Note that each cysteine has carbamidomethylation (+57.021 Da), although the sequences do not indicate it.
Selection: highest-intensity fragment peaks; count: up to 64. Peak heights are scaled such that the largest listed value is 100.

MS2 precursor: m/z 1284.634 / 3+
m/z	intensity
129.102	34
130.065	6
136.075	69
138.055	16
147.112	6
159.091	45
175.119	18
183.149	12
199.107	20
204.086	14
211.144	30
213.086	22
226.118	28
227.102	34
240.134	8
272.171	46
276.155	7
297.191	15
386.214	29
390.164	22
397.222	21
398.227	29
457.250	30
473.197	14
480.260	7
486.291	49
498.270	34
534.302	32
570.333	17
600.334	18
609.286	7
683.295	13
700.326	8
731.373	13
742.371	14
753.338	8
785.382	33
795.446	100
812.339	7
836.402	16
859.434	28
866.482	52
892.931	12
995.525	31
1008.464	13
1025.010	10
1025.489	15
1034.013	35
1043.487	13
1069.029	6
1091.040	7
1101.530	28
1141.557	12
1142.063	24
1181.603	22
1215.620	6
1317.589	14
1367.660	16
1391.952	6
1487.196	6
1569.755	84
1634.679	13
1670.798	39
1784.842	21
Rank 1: SAGQENLETLKSPETQAPLWTPEEINQGAMNPLEK isolated at M+1
Match probability: 90%
PTMs: none
Formula: C166H264N44O59S
Calculated mass: 3849.8731 Da
From protein: Nestin (NES, P48681)
Precursor neutral mass: 3850.880 Da (M+1 peak)
Order not fixed by the main ion series: S1-E5, N6-L7, E8-L10, K11-A17, P18-W20, P22-I25, N26-Q27, G28-A29, P32-L33
Peak annotations: 129.102 y1-H2O; 147.112 y1; 159.091 imm. W; 276.155 y2; 397.222 internal PLW; 473.197 b5; 486.291 y4; 498.270 internal PLWT; 600.334 y5; 683.295 b7-NH3; 700.326 b7; 731.373 y6; 785.382 y14^2+; 812.339 b8-NH3; 859.434 y8; 892.931 b17^2+; 1025.010 y18-H2O^2+; 1025.489 b10-H2O; 1034.013 y18^2+; 1043.487 b10; 1091.040 b20^2+; 1101.530 y10; 1141.557 b21^2+; 1142.063 b21^2+ 13C; 1569.755 y14; 1670.798 y15; 1784.842 b17

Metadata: The biological source of the sample is Homo sapiens. Sample conditions: method: strong cation exchange fractionation; extract: strong cation exchange peptide fraction; fraction: SCX fraction 4. enzyme=trypsin. Fragmented using HCD.